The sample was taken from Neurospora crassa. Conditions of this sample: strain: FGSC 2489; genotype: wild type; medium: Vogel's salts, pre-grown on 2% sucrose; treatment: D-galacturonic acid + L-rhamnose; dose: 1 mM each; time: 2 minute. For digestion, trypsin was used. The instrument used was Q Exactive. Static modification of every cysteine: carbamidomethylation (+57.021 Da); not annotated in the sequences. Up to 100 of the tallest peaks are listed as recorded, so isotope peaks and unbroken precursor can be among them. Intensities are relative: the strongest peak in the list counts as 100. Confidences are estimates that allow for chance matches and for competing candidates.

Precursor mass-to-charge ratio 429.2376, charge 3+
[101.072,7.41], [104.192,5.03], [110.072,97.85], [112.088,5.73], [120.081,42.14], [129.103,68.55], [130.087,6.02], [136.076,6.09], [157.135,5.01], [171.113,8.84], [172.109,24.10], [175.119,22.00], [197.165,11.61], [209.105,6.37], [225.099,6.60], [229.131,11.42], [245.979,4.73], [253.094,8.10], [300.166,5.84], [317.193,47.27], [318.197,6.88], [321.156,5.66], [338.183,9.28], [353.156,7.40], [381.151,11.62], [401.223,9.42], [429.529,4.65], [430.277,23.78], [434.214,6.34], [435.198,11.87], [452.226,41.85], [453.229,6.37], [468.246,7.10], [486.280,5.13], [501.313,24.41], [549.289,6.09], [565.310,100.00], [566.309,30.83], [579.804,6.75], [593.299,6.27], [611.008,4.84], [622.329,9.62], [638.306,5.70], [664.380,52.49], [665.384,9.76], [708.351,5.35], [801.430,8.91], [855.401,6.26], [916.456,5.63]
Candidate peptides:
- KLGADHVINYR: confident, 99%
Protein: Zinc-containing alcohol dehydrogenase (mig-6, Q7S0R4)
Location: 209-219
Protein's organism: Neurospora crassa
Neutral mass: 1284.691 Da
Peak identities:
mz,ion
565.310,y4
110.072,H immonium
664.380,y5
452.226,y3
566.309,y4 iso1
175.119,y1
435.198,y3-NH3
381.151,int(GADH)
665.384,y5 iso1
622.329,b6
401.223,y6++
338.183,y2
801.430,y6
171.113,int(LG)
253.094,int(DH)
468.246,b5-NH3
225.099,int(DH-CO)
453.229,y3 iso1
434.214,y3-H2O
136.076,Y immonium
112.088,R-NH3 immonium
321.156,y2-NH3
916.456,y7